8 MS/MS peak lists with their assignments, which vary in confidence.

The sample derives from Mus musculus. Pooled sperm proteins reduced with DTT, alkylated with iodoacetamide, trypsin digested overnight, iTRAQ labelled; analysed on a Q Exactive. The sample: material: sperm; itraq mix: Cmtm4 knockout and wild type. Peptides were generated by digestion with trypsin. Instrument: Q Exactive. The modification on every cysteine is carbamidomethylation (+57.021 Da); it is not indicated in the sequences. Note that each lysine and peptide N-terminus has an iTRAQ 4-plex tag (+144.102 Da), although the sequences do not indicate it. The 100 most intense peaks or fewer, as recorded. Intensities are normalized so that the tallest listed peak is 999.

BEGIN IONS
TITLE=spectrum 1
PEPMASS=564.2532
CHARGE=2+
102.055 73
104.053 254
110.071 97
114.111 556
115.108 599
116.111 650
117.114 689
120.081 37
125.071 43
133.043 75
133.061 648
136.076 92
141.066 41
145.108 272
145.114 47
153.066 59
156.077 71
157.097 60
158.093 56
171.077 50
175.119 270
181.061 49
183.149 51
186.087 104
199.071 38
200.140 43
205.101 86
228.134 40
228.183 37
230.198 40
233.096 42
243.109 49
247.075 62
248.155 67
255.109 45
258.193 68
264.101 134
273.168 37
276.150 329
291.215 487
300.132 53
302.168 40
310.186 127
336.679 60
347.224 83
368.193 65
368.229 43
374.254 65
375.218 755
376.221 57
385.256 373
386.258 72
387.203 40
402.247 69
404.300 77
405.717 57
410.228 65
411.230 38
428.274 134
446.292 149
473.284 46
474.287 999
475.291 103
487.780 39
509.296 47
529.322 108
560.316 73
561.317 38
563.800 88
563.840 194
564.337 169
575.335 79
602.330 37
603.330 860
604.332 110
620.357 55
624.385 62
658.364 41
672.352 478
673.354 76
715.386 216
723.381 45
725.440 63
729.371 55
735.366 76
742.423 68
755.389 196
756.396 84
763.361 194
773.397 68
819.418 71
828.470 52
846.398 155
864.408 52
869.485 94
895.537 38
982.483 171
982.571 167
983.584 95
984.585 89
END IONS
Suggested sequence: MVVECTMN, 99%
Fragment annotation:
imm E: 102.055
imm M: 104.053
tag reporter: 114.111
tag reporter: 115.108
tag reporter: 116.111
tag reporter: 117.114
imm C(cam): 133.043
y1: 133.061
cleaved tag: 145.108
internal TM-CO: 205.101
internal TM: 233.096
y2-NH3: 247.075
a1: 248.155
y2: 264.101
b1: 276.150
a2: 347.224
b2: 375.218
b2 isotope: 376.221
a3: 446.292
b3: 474.287
b3 isotope: 475.291
a4: 575.335
b4: 603.330
b4 isotope: 604.332
a5: 735.366
b5: 763.361
b6-H2O: 846.398
b6: 864.408

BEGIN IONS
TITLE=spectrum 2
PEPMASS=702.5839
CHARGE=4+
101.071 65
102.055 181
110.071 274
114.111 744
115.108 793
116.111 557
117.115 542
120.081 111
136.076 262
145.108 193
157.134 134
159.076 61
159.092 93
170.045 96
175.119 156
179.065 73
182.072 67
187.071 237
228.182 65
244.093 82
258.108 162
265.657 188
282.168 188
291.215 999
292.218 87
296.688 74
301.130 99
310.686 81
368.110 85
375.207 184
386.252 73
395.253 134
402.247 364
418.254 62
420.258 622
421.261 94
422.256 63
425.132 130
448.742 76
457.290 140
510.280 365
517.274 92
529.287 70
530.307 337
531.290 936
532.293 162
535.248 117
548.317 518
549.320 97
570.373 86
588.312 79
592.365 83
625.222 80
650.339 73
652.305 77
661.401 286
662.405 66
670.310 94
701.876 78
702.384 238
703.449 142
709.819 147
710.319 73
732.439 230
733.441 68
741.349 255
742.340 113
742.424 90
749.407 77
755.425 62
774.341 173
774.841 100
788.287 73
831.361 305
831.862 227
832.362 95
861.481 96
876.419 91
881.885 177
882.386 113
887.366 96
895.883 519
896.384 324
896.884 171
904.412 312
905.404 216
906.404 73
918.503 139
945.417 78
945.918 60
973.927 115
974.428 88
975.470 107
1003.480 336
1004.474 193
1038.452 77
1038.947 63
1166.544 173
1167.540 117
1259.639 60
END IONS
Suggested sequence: HIDCAYVYHN[Deamidated]ENEVGEAIQEK, 99%
Fragment annotation:
imm Q: 101.071
imm E: 102.055
imm H: 110.071
tag reporter: 114.111
tag reporter: 115.108
tag reporter: 116.111
tag reporter: 117.115
imm Y: 136.076
cleaved tag: 145.108
internal GE-CO: 159.076
internal GE: 187.071
internal EN: 244.093
internal QE: 258.108
y3-H2O++: 265.657
b1: 282.168
y1: 291.215
y1 isotope: 292.218
internal YH: 301.130
b2: 395.253
y2-H2O: 402.247
y2: 420.258
y2 isotope: 421.261
b3: 510.280
y3-H2O: 530.307
y3-NH3: 531.290
y3-NH3 isotope: 532.293
y3: 548.317
y3 isotope: 549.320
b9++: 652.305
y4: 661.401
y4 isotope: 662.405
b4: 670.310
b10++: 709.819
b10++ isotope: 710.319
y5: 732.439
y5 isotope: 733.441
b5: 741.349
b11++: 774.341
b11++ isotope: 774.841
b12++: 831.361
b12++ isotope: 831.862
b12++ 2nd isotope: 832.362
y6: 861.481
a6: 876.419
b13-NH3++: 887.366
b13++: 895.883
b13++ isotope: 896.384
b13++ 2nd isotope: 896.884
b6: 904.412
y7: 918.503
b14++: 945.417
b14++ isotope: 945.918
b15++: 973.927
b15++ isotope: 974.428
b7: 1003.480
b16++: 1038.452
b16++ isotope: 1038.947
b8: 1166.544
b8 isotope: 1167.540

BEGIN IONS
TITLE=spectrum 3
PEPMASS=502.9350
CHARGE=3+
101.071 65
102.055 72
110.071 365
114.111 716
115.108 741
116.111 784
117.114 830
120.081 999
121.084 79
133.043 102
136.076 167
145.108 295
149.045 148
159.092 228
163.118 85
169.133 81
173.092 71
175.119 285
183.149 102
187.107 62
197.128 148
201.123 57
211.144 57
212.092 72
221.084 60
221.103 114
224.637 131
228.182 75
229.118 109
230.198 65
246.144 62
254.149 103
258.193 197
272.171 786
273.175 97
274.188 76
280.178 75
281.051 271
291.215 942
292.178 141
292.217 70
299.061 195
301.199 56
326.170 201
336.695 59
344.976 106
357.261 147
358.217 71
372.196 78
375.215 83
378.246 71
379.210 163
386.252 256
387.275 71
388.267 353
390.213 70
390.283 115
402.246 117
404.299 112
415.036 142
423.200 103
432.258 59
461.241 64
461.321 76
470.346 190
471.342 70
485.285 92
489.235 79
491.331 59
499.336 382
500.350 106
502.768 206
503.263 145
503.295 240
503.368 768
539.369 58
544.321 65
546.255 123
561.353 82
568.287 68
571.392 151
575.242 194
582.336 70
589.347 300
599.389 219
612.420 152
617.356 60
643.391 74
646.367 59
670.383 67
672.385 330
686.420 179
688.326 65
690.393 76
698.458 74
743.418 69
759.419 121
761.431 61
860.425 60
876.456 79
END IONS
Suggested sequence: IQLLFCAEDPR with an M+1 precursor, 99%
Fragment annotation:
imm Q: 101.071
imm E: 102.055
tag reporter: 114.111
tag reporter: 115.108
tag reporter: 116.111
tag reporter: 117.114
imm F: 120.081
imm F isotope: 121.084
imm C(cam): 133.043
cleaved tag: 145.108
y1: 175.119
a1: 230.198
b1: 258.193
y2: 272.171
y2 isotope: 273.175
b2: 386.252
a3: 471.342
b3: 499.336
b4: 612.420

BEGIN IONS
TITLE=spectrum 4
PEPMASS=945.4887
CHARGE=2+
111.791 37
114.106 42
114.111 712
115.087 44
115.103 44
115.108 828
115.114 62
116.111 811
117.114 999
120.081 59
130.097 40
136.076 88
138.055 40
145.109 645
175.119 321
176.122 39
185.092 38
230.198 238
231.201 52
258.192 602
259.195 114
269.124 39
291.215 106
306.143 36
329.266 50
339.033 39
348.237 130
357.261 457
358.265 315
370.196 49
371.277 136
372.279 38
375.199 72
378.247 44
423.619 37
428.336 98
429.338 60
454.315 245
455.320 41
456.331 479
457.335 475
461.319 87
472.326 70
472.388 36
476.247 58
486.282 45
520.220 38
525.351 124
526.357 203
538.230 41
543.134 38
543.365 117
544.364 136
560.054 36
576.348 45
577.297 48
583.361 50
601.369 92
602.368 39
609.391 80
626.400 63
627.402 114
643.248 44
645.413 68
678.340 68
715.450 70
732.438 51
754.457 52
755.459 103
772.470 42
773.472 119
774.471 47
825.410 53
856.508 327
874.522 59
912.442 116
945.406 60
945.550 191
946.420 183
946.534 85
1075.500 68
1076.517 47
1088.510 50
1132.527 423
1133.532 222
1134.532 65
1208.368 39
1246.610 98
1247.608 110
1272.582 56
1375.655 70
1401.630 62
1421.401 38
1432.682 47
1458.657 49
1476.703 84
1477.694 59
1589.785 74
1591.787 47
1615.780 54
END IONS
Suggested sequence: ILTERGYSFTTTAER with an M+1 precursor, 90%
Fragment annotation:
tag reporter: 114.106
tag reporter: 114.111
tag reporter: 115.103
tag reporter: 115.108
tag reporter: 115.114
tag reporter: 116.111
tag reporter: 117.114
imm F: 120.081
imm Y: 136.076
cleaved tag: 145.109
y1: 175.119
y1 isotope: 176.122
a1: 230.198
a1 isotope: 231.201
b1: 258.192
b1 isotope: 259.195
b2: 371.277
b2 isotope: 372.279
y3: 375.199
b3-H2O: 454.315
b3-H2O isotope: 455.320
b3: 472.326
y4: 476.247
y5: 577.297
b4-H2O: 583.361
b4: 601.369
b4 isotope: 602.368
y6: 678.340
y7: 825.410
y8: 912.442
y9: 1075.500
y10: 1132.527
y10 isotope: 1133.532
y10 2nd isotope: 1134.532

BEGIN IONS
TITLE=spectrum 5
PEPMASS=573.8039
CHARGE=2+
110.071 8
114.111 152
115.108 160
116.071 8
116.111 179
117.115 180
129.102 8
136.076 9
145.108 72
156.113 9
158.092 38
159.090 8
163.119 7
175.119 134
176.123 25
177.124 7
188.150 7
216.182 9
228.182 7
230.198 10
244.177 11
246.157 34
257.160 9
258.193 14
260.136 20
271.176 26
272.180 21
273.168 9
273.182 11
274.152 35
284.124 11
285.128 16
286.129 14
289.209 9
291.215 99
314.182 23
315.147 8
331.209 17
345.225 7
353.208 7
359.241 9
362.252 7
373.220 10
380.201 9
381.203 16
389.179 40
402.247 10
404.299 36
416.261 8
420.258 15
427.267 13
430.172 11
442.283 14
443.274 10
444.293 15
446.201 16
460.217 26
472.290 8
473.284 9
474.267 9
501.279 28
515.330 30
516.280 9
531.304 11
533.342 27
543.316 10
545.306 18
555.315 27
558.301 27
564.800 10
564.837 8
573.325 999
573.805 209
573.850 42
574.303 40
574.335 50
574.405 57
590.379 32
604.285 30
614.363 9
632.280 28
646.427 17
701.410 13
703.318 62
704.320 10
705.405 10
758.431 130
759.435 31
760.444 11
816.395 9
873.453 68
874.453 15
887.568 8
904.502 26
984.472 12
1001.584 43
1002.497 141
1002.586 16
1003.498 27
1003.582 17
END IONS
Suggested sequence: EN[Deamidated]GWAIGVR, 99%
Fragment annotation:
tag reporter: 114.111
tag reporter: 115.108
tag reporter: 116.111
tag reporter: 117.115
cleaved tag: 145.108
y1-NH3: 158.092
imm W: 159.090
y1: 175.119
y1 isotope: 176.123
y1 2nd isotope: 177.124
a1: 246.157
y2-NH3: 257.160
b1: 274.152
y3-NH3: 314.182
internal GWA: 315.147
y3: 331.209
b2: 389.179
y4-NH3: 427.267
internal N[Deamidated]GWA: 430.172
y4: 444.293
b3: 446.201
y5: 515.330
prec-H2O++: 564.800
prec++: 573.805
prec++ isotope: 574.303
a4: 604.285
b4: 632.280
y6: 701.410
b5: 703.318
b5 isotope: 704.320
y7: 758.431
y7 isotope: 759.435
y7 2nd isotope: 760.444
b6: 816.395
y8: 873.453
y8 isotope: 874.453

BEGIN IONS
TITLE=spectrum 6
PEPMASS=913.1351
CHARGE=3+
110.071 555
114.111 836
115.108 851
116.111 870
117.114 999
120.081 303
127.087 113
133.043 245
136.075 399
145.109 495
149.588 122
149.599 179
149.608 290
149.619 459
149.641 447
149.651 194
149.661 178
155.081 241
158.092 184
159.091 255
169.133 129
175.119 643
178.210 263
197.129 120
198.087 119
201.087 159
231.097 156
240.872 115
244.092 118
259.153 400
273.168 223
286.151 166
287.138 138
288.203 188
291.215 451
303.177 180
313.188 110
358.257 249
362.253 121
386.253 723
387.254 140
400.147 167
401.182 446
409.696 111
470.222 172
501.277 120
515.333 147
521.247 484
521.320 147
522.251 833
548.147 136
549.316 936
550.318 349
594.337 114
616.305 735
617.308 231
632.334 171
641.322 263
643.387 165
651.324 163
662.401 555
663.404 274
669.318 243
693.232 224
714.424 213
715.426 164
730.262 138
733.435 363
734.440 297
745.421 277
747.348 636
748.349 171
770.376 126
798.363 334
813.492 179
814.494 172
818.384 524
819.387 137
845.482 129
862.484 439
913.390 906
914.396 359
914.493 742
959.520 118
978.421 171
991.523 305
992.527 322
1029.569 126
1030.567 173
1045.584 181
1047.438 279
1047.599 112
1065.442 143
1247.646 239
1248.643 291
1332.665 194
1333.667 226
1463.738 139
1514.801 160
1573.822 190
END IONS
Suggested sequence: GAIYLAEEACPGISDTMVAQLVQR with an M+1 precursor, 99%
Fragment annotation:
tag reporter: 114.111
tag reporter: 115.108
tag reporter: 116.111
tag reporter: 117.114
imm C(cam): 133.043
imm Y: 136.075
cleaved tag: 145.109
y1-NH3: 158.092
y1: 175.119
b2: 273.168
y2-NH3: 286.151
y2: 303.177
internal AQL: 313.188
a3: 358.257
b3: 386.253
b3 isotope: 387.254
internal PGISD: 470.222
y4: 515.333
a4: 521.320
b4: 549.316
b4 isotope: 550.318
y5: 643.387
b5: 662.401
b5 isotope: 663.404
y6: 714.424
y6 isotope: 715.426
b6: 733.435
b6 isotope: 734.440
y7: 813.492
y7 isotope: 814.494
b7: 862.484
b8: 991.523
b8 isotope: 992.527
y9: 1045.584
y11: 1247.646
y11 isotope: 1248.643
y14: 1514.801

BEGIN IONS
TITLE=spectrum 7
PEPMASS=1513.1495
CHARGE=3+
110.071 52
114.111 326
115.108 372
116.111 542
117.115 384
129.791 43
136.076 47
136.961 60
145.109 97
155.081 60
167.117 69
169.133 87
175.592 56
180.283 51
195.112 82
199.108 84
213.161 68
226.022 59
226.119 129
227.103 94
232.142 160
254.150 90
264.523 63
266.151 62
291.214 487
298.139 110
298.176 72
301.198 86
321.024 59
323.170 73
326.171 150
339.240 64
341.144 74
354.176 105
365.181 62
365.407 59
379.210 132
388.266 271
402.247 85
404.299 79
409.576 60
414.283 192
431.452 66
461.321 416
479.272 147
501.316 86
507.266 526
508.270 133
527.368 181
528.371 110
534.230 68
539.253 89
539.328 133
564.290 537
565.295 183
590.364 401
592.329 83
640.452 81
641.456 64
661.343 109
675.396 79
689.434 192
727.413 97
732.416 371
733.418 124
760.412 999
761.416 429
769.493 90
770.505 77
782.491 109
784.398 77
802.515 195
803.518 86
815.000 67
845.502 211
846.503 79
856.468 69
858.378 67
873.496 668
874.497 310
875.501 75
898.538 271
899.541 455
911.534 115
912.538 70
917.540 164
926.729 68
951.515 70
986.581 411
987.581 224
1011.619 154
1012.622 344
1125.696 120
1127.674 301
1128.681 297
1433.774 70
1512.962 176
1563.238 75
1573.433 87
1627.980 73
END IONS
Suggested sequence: SFQGPVLIGSAQGGVN[Deamidated]IEDVAAENPEAIVKEPIDIVEGIK with an M+1 precursor, 40%; or SFQGPVLIGSAQGGVNIEDVAAEN[Deamidated]PEAIVKEPIDIVEGIK with an M+1 precursor, 25%; or SFQGPVLIGSAQGGVNIEDVAAENPEAIVKEPIDIVEGIK with an M+2 precursor, 10%; or SFQGPVLIGSAQ[Deamidated]GGVNIEDVAAENPEAIVKEPIDIVEGIK with an M+1 precursor, 10%
Either deamidation, or the instrument picked a heavier isotope.
Fragment annotation (first sequence):
tag reporter: 114.111
tag reporter: 115.108
tag reporter: 116.111
tag reporter: 117.115
cleaved tag: 145.109
internal GP: 155.081
internal PE-CO: 199.108
internal VL: 213.161
internal PE: 227.103
b1: 232.142
internal GPV: 254.150
y1: 291.214
internal PEA: 298.139
internal PID: 326.171
internal ENP: 341.144
b2: 379.210
internal KE: 402.247
y2: 404.299
y3: 461.321
a3: 479.272
internal VKE: 501.316
b3: 507.266
b3 isotope: 508.270
b4: 564.290
b4 isotope: 565.295
y4: 590.364
b5: 661.343
y5: 689.434
a6: 732.416
a6 isotope: 733.418
b6: 760.412
b6 isotope: 761.416
internal PEAIVK: 782.491
y6: 802.515
y6 isotope: 803.518
a7: 845.502
a7 isotope: 846.503
b7-NH3: 856.468
b7: 873.496
b7 isotope: 874.497
b7 2nd isotope: 875.501
y7-H2O: 899.541
y7: 917.540
b8: 986.581
b8 isotope: 987.581
y8-H2O: 1012.622
y9: 1127.674
y9 isotope: 1128.681
y12: 1627.980

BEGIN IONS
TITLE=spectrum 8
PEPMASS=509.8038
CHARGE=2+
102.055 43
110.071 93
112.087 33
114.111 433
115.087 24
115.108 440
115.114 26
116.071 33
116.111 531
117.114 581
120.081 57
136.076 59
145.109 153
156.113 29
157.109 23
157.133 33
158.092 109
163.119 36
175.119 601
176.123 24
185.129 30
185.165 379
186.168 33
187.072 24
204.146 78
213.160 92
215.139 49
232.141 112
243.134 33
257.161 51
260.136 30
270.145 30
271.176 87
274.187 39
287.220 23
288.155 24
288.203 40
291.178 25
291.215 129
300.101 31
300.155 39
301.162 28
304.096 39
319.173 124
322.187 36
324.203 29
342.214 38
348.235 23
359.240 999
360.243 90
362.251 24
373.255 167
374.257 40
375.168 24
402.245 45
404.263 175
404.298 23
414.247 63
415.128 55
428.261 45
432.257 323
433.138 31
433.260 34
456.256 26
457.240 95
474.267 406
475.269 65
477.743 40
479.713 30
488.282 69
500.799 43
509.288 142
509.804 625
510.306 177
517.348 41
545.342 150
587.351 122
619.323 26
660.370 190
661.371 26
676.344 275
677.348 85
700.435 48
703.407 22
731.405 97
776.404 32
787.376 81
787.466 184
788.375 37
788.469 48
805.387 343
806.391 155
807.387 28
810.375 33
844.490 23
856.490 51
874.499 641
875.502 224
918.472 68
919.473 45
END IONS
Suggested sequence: SSLIN[Deamidated]ALR, 99%
Fragment annotation:
imm R-NH3: 112.087
tag reporter: 114.111
tag reporter: 115.108
tag reporter: 115.114
tag reporter: 116.111
tag reporter: 117.114
cleaved tag: 145.109
y1-H2O: 157.109
internal AL-CO: 157.133
y1-NH3: 158.092
y1: 175.119
y1 isotope: 176.123
internal AL: 185.129
internal N[Deamidated]A: 187.072
a1: 204.146
b1: 232.141
y2-NH3: 271.176
y2: 288.203
a2: 291.178
internal IN[Deamidated]A: 300.155
b2-H2O: 301.162
b2: 319.173
y3-NH3: 342.214
y3: 359.240
y3 isotope: 360.243
a3: 404.263
b3-H2O: 414.247
b3: 432.257
b3 isotope: 433.260
y4-H2O: 456.256
y4-NH3: 457.240
y4: 474.267
y4 isotope: 475.269
prec-H2O++: 500.799
prec++: 509.804
prec++ isotope: 510.306
a4: 517.348
b4: 545.342
y5: 587.351
b5: 660.370
b5 isotope: 661.371
y6: 700.435
a6: 703.407
b6: 731.405
y7: 787.466
y7 isotope: 788.469
b7: 844.490